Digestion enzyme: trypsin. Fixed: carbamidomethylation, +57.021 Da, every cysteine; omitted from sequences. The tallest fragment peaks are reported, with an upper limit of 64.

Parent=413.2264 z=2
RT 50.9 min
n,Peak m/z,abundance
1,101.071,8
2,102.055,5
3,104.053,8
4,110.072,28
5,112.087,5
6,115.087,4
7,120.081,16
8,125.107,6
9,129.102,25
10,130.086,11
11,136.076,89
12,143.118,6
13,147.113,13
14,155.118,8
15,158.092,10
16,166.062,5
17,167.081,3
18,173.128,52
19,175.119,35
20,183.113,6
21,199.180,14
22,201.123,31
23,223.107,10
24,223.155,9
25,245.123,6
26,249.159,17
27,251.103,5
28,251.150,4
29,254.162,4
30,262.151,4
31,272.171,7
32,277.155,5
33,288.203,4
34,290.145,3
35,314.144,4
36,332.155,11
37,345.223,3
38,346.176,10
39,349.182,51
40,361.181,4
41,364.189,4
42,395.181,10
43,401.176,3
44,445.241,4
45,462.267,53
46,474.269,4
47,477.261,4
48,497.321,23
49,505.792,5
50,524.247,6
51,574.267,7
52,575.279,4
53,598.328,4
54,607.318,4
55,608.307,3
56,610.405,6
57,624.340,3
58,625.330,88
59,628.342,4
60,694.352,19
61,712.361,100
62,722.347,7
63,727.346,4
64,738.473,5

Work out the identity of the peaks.
Imm-R-NH3 at 112.087; Imm-Y at 136.076; y(1)-NH3 at 158.092; a(2) at 173.128; y(1) at 175.119; b(2)-H2O at 183.113; b(2) at 201.123; int(SY-CO) at 223.107; y(2)-NH3 at 245.123; int(YL-CO) at 249.159; int(SY) at 251.103; y(2) at 262.151; int(YL) at 277.155; y(3)-NH3 at 332.155; b(3)-H2O at 346.176; y(3) at 349.182; b(3) at 364.189; y(4)-NH3 at 445.241; y(4) at 462.267; y(5)-H2O at 607.318; y(5)-NH3 at 608.307; y(5) at 625.330; y(6)-H2O at 694.352; y(6) at 712.361

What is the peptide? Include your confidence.
LSYLSSR, very high

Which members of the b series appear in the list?
b2 and b3.

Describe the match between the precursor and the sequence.
The calculated m/z is 413.2269, so the error is -1.2 ppm.

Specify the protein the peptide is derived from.
Teneurin-1 (Tenm1, Q9WTS4), residues 1025 to 1031 (other genes whose proteins hold it: 2).

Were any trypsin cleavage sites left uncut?
Zero missed sites.